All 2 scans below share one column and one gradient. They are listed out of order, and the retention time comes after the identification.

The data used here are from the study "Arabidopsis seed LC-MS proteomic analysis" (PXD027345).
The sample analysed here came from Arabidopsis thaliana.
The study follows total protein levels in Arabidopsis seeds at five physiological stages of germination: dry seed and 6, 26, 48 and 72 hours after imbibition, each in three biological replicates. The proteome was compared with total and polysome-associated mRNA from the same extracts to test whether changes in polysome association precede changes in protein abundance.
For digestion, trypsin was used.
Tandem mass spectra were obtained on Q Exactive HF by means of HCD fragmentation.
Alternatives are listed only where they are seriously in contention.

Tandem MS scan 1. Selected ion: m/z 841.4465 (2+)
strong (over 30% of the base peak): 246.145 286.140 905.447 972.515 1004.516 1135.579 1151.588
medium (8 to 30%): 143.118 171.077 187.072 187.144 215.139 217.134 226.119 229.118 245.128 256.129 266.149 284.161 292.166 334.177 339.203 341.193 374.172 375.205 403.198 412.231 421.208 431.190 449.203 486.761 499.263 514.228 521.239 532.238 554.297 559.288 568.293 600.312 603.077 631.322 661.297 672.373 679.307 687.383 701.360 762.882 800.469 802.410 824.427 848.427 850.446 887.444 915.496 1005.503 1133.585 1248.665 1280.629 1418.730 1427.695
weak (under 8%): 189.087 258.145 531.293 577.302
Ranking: {"ADVYKPQLGYISTLN": 0.99}
Labelled peaks: 246.15 [y2] | 187.07 [b2] | 286.14 [b3] | 449.20 [b4] | 577.30 [b5] | 802.41 [b7] | 915.50 [b8] | 972.52 [b9] | 486.76 [b9^2] | 1135.58 [b10] | 568.29 [b10^2] | 1248.67 [b11] | 229.12 [y2-17] | 431.19 [b4-18] | 559.29 [b5-18] | 1418.73 [b13-18] | 258.15 [a3] | 421.21 [a4] | 334.18 [internal-LGY] | 339.20 [internal-PQL] | 672.37 [internal-PQLGYI]
Eluted at 38.4 min

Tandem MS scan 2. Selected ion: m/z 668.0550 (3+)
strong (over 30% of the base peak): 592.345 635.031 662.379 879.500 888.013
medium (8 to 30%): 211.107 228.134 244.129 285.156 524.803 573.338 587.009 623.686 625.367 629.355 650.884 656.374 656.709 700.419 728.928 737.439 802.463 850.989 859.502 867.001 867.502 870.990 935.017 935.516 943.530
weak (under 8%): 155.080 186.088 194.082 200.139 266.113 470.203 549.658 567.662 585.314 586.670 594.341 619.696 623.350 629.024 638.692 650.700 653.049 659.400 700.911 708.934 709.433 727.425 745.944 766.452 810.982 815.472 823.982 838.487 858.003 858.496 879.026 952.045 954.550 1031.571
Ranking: {"VQGPFGVIRPPLRGQRPQ": 0.99}
Labelled peaks: 244.13 [y2] | 585.31 [y5] | 524.80 [y9^2] | 659.40 [y11^2] | 708.93 [y12^2] | 737.44 [y13^2] | 810.98 [y14^2] | 859.50 [y15^2] | 573.34 [y15^3] | 888.01 [y16^2] | 592.35 [y16^3] | 952.05 [y17^2] | 635.03 [y17^3] | 228.13 [b2] | 285.16 [b3] | 954.55 [b9] | 709.43 [b13^2] | 1031.57 [y9-17] | 594.34 [y10-17^2] | 650.88 [y11-17^2] | 802.46 [y14-17^2] | 850.99 [y15-17^2] | 879.50 [y16-17^2] | 943.53 [y17-17^2] | 211.11 [b2-17] | 700.42 [b13-18^2] | 700.91 [b13-17^2] | 728.93 [b14-18^2] | 200.14 [a2] | 662.38 [precursor-17^3] | 155.08 [internal-GP] | 186.09 [internal-QG]
Eluted at 27.3 min